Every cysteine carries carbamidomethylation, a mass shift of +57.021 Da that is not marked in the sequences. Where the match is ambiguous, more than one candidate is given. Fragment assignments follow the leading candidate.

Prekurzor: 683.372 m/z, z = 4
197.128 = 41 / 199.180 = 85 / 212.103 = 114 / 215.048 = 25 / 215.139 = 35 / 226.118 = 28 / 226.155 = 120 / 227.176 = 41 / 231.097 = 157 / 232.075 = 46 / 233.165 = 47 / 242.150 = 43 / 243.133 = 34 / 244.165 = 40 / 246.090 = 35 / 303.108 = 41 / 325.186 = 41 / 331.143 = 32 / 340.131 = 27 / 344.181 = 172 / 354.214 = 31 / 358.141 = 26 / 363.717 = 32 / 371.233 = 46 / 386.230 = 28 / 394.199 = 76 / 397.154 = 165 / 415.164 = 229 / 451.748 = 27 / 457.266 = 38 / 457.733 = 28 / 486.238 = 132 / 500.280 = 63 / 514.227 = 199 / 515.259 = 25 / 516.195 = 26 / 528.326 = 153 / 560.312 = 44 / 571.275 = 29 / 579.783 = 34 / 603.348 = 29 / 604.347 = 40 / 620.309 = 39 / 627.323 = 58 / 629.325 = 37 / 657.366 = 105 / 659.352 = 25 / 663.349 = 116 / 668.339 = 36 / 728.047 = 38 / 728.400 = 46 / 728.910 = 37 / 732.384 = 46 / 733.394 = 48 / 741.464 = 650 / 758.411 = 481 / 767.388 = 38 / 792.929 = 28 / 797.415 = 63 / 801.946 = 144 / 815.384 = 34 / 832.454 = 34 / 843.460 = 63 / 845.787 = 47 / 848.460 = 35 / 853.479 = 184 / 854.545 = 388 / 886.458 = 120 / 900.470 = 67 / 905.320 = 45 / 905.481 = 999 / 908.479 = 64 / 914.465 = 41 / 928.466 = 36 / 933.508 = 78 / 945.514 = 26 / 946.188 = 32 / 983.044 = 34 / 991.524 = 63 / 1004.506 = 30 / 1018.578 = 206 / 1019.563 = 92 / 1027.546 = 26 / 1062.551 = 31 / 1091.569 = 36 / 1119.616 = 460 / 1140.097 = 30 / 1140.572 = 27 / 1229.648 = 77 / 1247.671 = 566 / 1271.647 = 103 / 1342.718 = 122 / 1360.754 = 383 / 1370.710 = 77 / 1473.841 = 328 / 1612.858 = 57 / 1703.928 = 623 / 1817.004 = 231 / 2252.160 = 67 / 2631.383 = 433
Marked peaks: 244.165: y2 +PK | 528.326: y4 +QR | 657.366: y5 +E | 758.411: y6 +T | 905.481: y7 +F | 1018.578: y8 +I | 1119.616: y9 +T | 560.312: y9^2 | 1247.671: y10 +Q | 1360.754: y11 +I | 1473.841: y12 +L | 801.946: y13^2 +E | 1703.928: y14 +T | 1817.004: y15 +L | 1062.551: y17^2 +CF | 2631.383: y22 | 197.128: b2 +VP | 767.388: b7 | 914.465: b8 +F | 457.733: b8^2 | 1027.546: b9 +L | 629.325: b11^2 +TE | 1370.710: b12 +L | 226.155: y2-H2O | 1229.648: y10-H2O | 728.910: y12-NH3^2 | 792.929: y13-H2O^2 | 843.460: y14-H2O^2 | 620.309: b11-H2O^2 | 733.394: b13-H2O^2 | 797.415: b14-H2O^2 | 886.458: a8 | 1342.718: a12 | 199.180: internal LI-CO | 215.139: internal LT | 227.176: internal LI | 231.097: internal TE | 242.150: internal IQ | 243.133: internal EL | 344.181: internal LTE | 354.214: internal PKQ | 457.266: internal LTEL | 515.259: internal TEQR
Peptide: VPKQGPCFLTELIQTIFTEQRPK
Match confidence: 99%
Modifications: only the fixed ones; Monoisotopic mass: 2729.4575 Da; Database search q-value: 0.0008; Protein's organism: Nematostella vectensis; Precursor neutral mass: 2729.459 Da

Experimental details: The sample was sourced from Nematostella vectensis. Enzymatic digestion was performed using trypsin. Instrument used: Q Exactive. These are deconvoluted peaks, so an ion of higher charge, the precursor included, can appear at its 1+ m/z.